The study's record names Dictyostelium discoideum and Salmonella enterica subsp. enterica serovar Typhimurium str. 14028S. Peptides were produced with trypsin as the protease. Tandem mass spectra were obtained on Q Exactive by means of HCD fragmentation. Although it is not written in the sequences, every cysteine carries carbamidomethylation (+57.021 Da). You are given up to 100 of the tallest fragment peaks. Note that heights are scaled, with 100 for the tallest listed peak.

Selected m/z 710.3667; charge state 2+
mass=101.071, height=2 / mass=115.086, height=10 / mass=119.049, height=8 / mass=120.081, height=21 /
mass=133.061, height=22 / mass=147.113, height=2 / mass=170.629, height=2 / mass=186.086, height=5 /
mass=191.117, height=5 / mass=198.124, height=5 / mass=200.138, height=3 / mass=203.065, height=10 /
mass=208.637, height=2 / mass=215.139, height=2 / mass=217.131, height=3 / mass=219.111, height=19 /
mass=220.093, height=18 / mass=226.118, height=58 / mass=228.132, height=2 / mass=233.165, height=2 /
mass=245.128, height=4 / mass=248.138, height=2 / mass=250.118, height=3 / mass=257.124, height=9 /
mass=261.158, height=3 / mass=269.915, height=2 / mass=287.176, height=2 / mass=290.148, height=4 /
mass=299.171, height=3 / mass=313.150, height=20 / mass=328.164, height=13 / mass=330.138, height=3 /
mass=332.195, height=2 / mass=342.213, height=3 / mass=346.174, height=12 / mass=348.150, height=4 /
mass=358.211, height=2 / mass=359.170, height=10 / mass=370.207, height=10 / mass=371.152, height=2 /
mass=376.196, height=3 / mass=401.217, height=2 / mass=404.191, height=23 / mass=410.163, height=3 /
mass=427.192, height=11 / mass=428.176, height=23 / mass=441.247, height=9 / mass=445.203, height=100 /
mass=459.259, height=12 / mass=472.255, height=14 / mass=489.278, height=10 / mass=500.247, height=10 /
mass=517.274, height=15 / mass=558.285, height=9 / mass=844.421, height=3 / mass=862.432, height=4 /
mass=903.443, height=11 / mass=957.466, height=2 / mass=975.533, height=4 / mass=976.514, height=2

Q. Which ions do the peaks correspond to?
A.
133.061,y1
220.093,y2
348.150,y3
445.203,y4
558.285,y5
903.443,y8
219.111,b2
290.148,b3
404.191,b4
517.274,b5
862.432,b8
975.533,b9
203.065,y2-NH3
330.138,y3-H2O
427.192,y4-H2O
428.176,y4-NH3
500.247,b5-NH3
844.421,b8-H2O
191.117,a2
376.196,a4
489.278,a5
186.086,int. AN
198.124,int. PQ-CO
200.138,int. NI-CO
215.139,int. TL
217.131,int. PF-CO
226.118,int. PQ
228.132,int. NI
245.128,int. PF
257.124,int. AAN
299.171,int. ANI
313.150,int. PQS
328.164,int. PFT-H2O
346.174,int. PFT
358.211,int. IPF
370.207,int. AANI
459.259,int. IPFT
472.255,int. NIPF
101.071,immonium Q
120.081,immonium F

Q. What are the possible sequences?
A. FAANIPFTLPQSN (confidence 99%)

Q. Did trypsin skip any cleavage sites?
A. Missed sites: 0.

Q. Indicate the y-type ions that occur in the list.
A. y1, y2, y3, y4, y5 and y8.